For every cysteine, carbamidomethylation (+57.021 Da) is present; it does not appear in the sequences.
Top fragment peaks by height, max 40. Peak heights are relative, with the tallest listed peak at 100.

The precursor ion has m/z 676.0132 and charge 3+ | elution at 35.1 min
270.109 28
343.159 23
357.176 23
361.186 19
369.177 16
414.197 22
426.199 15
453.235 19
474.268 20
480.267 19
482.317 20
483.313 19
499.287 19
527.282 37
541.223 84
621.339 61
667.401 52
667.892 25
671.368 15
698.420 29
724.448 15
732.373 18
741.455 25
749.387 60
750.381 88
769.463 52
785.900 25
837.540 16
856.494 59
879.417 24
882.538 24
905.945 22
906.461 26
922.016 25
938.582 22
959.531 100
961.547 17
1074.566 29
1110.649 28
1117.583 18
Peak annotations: 270.109 [PGD internal], 343.159 [b4], 361.186 [y3], 369.177 [GVDP internal], 426.199 [PGDGV internal], 474.268 [y4], 480.267 [y8²⁺], 499.287 [a6], 527.282 [b6], 541.223 [PGDGVD internal], 621.339 [y5], 732.373 [y6-NH3], 749.387 [y6], 750.381 [y14²⁺], 785.900 [y15²⁺], 959.531 [y8], 1074.566 [y9]
Suggested sequence: GGEVLAPGDGVDPLQFIDAR [90%]
PTMs: none
Elemental formula: C89H140N24O30
Calculated monoisotopic mass: 2025.0167 Da
Precursor error: +0.5 ppm
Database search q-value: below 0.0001
Residues the ladder does not order: G1-V4, P7-V11, P13-L14, D18-R20

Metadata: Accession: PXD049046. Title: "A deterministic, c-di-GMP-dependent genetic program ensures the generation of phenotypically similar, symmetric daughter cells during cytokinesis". Sample: Myxococcus xanthus. Conditions of this sample: material: cells; treatment: biotin 100 µM and cephalexin 35 µg/ml; time: 4 h; medium: 1% CTT liquid medium; extract: streptavidin enrichment of biotinylated proteins, on-bead tryptic digest. The enzyme used for digestion was trypsin. Note that the data were acquired on Orbitrap Exploris 480 with HCD fragmentation.